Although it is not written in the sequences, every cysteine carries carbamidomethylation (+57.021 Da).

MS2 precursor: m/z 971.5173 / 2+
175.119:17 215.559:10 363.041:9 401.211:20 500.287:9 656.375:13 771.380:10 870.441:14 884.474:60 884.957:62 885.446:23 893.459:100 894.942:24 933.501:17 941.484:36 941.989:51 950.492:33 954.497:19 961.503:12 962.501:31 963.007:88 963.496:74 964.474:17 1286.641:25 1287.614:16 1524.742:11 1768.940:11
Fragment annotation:
  175.12 y1
  401.21 y3
  656.38 y5
  893.46 y16(2+)
  961.50 b9
  1286.64 b12
  884.47 b16(2+)
  884.96 y16-NH3(2+)
  962.50 p-H2O(2+)
  963.01 p-NH3(2+)
Top candidate: RVGGSNYQVPVEVRPER
Reliability: fairly confident
Also possible: none
Formula: C83H136N28O26; Monoisotopic mass: 1941.0181 Da; Matched intensity: 53%; Bond coverage: 5 of 16; Source protein: Small ribosomal subunit protein uS7 (rpsG, Q8CWU6); Protein positions: 79-95; Organism: Streptococcus pneumoniae; Order not shown by the fragments: V2-V9, P10-E12, V13-R14, P15-E16

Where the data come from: The origin of the sample is Streptococcus pneumoniae TIGR4. The study checks for ribosomal protein bL27 and its N-terminal processing in purified 70S ribosomes of Streptococcus pneumoniae. Ribosomes from wild-type TIGR4 are compared with those from a TIGR4 mutant lacking the Prp protease, one run each. Sample details: strain: TIGR4; material: purified 70S ribosome; extract: in-gel trypsin digest, three gel slices. The proteins underwent trypsin digestion. Mass spectrometer: Q Exactive HF.